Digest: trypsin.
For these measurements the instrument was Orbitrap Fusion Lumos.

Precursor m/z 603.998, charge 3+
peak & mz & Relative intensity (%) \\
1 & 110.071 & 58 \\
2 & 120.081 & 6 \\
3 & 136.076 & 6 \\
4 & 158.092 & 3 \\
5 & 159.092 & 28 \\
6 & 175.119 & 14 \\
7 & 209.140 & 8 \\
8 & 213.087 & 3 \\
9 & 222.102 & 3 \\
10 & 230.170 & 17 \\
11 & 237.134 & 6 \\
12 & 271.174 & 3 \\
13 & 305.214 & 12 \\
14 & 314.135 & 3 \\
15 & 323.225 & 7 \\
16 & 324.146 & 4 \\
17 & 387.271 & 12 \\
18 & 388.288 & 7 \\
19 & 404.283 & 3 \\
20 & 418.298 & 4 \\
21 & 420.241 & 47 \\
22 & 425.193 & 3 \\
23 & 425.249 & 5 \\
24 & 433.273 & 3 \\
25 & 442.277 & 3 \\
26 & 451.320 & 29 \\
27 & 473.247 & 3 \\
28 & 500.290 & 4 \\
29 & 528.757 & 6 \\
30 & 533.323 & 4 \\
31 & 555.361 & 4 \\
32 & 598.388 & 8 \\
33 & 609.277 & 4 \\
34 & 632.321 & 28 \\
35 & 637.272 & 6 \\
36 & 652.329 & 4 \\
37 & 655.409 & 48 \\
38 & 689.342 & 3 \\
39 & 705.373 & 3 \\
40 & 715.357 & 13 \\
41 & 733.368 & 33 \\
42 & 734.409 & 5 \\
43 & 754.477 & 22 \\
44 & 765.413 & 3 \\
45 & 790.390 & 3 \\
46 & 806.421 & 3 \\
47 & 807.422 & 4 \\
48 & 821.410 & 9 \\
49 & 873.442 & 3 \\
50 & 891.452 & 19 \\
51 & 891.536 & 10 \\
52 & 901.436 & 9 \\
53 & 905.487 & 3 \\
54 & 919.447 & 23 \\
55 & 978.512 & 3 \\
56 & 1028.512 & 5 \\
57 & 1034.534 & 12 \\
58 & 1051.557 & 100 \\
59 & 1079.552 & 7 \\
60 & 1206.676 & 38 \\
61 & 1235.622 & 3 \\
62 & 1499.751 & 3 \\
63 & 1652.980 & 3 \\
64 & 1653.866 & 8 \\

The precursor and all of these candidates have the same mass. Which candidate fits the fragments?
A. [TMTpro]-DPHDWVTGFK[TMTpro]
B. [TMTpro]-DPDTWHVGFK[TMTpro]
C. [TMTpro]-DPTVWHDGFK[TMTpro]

Selected: B, [TMTpro]-DPDTWHVGFK[TMTpro].

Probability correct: 99%
Fragment ions:
110.071 → Imm-H
120.081 → Imm-F
159.092 → Imm-W
209.140 → HV-CO internal
213.087 → PD internal
237.134 → HV internal
305.214 → intact tag
314.135 → PDT internal
324.146 → WH internal
420.241 → b1
425.193 → TWH internal
451.320 → y1
528.757 → b6²⁺
598.388 → y2
632.321 → b3
637.272 → PDTWH internal
655.409 → y3
705.373 → a4
715.357 → b4-H2O
733.368 → b4
754.477 → y4
891.452 → a5
891.536 → y5
901.436 → b5-H2O
905.487 → prec²⁺
919.447 → b5